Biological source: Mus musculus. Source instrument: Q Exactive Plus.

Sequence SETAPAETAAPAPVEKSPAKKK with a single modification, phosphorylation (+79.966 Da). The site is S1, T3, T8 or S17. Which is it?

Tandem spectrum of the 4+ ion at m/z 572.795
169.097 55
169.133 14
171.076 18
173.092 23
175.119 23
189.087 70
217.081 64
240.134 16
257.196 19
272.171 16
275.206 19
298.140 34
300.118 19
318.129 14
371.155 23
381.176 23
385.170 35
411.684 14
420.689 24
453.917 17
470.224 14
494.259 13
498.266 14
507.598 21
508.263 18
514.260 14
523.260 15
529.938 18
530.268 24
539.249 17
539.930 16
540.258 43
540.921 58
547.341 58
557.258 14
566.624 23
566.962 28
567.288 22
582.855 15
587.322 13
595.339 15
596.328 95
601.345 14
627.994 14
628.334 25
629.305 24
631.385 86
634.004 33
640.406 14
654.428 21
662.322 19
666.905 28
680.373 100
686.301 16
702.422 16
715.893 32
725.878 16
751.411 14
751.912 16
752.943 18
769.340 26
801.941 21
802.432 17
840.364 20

SETAPAETAAPAPVEKS(ph)PAKKK, with S17 as the site. The evidence from y_10 2+ at 596.328, y_12 2+ at 680.373 and y_13 2+ at 715.893 fits S17 and not T8. S17 accounts for y_10 2+ at 596.328, y_18 3+ at 634.004 and y_12 2+ at 680.373, which T3 cannot do. Putting the modification on S17 matches b_2 at 217.081, y_10 2+ at 596.328 and y_12 2+ at 680.373; putting it on S1 does not.

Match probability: 0.99
Marked peaks: y_2 (275.206) | y_8 2+ (498.266) | y_10 2+ (596.328) | y_12 2+ (680.373) | y_12 3+ (453.917) | y_13 2+ (715.893) | y_14 2+ (751.411) | y_15 2+ (801.941) | y_18 3+ (634.004) | b_2 (217.081) | b_3 (318.129) | b_6 (557.258) | b_7 (686.301) | y_2-H2O (257.196) | y_6-H3PO4 (640.406) | y_10-H3PO4 2+ (547.341) | y_10-H2O 2+ (587.322) | y_11-H3PO4 2+ (582.855) | y_12-H3PO4 2+ (631.385) | y_13-H3PO4 2+ (666.905) | y_14-H3PO4 2+ (702.422) | y_15-H3PO4 2+ (752.943) | b_3-H2O (300.118) | b_4-H2O (371.155) | b_6-H2O (539.249) | b_8-H2O (769.340) | b_9-H2O (840.364) | a_2 (189.087) | int AP (169.097) | int TA (173.092) | int APA (240.134) | int PAE (298.140) | int PAETA (470.224) | int PAPVE (494.259) | y_14 2+ isotope (751.912) | y_15 2+ isotope (802.432)